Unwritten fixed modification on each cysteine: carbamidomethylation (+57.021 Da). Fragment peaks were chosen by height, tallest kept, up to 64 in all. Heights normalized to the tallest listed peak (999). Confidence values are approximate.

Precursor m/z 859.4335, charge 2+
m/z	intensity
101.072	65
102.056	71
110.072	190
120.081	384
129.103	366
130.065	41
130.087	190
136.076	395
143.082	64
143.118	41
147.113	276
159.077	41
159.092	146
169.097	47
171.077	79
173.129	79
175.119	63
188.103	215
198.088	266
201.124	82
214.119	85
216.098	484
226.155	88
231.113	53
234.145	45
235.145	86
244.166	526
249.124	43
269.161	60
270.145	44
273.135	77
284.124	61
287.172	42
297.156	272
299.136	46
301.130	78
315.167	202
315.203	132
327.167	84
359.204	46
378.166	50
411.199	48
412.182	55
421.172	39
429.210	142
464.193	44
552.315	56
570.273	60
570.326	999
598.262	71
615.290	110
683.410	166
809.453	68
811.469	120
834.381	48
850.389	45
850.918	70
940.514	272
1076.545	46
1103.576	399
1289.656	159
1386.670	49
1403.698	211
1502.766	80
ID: NTVNWYQ(+0.98)QLPGTAPK
Certainty: 98%
Other candidates: none found
Modified residues: deamidation on Q7 | Elemental formula: C78H116N20O24 | Backbone bonds with an ion: 11 of 14 | From protein: Immunoglobulin lambda variable 1-44 (IGLV1-44, P01699) | Location: 51-65 | Species: Homo sapiens
Annotation:
ion	m/z
imm(Q)	101.072
y1-H2O+	129.103
y1-NH3+	130.087
imm(Y)	136.076
y1+	147.113
internal-GT	159.077
imm(W)	159.092
internal-AP	169.097
internal-TV-CO	173.129
a2+	188.103
b2-H2O+	198.088
internal-TV	201.124
internal-VN	214.119
b2+	216.098
y2-H2O+	226.155
y2+	244.166
internal-TAP	270.145
internal-NW-CO	273.135
a3+	287.172
b3-H2O+	297.156
internal-NW	301.130
b3+	315.167
y3+	315.203
internal-PGTA	327.167
b4-H2O+	411.199
b4-NH3+	412.182
internal-YQ(+0.98)Q	421.172
b4+	429.210
internal-NWY	464.193
y6-H2O+	552.315
y6+	570.326
b5-NH3+	598.262
b5+	615.290
y7+	683.410
y8+	811.469
precursor-NH3++	850.918
y9+	940.514
y10+	1103.576
y11+	1289.656
y12-NH3+	1386.670
y12+	1403.698
y13+	1502.766

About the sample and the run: Material from Homo sapiens was analysed. Experimental condition: material: blood plasma; clinical group: obesity; extract: undepleted plasma digest. The peptide ions were fragmented by HCD.